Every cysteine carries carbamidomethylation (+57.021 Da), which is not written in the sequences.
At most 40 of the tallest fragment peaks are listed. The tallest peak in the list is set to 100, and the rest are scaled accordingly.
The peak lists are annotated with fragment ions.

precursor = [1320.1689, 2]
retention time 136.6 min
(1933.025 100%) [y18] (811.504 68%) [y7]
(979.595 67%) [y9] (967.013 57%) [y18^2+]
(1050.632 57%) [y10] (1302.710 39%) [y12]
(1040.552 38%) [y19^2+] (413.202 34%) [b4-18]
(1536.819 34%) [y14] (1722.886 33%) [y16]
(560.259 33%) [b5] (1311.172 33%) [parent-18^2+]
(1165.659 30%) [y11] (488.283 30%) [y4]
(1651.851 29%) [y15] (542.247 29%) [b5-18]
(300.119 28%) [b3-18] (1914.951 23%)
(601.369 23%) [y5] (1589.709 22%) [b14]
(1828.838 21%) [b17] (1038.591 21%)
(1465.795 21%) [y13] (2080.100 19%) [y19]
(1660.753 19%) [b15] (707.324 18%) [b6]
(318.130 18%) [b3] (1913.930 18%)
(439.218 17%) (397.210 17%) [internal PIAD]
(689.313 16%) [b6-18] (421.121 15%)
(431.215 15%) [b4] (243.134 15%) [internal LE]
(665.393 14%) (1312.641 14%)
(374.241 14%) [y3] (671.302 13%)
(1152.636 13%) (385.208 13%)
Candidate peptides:
* ESTLEFPIADAYHDAPAPLLNNLK - secure, 99%
Formula: C120H183N29O38; Share of listed intensity explained: 86%; Bond coverage: 16 of 23; From protein: Cytochrome c oxidase subunit I (coxA2, O67937); Position in protein: 503-526; Organism: Aquifex aeolicus

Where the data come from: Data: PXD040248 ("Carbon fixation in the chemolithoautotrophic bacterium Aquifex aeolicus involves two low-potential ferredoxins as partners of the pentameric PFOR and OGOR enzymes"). Organism: Aquifex aeolicus. Peptides were generated by digestion with trypsin. Recorded with HCD fragmentation (instrument: Q Exactive).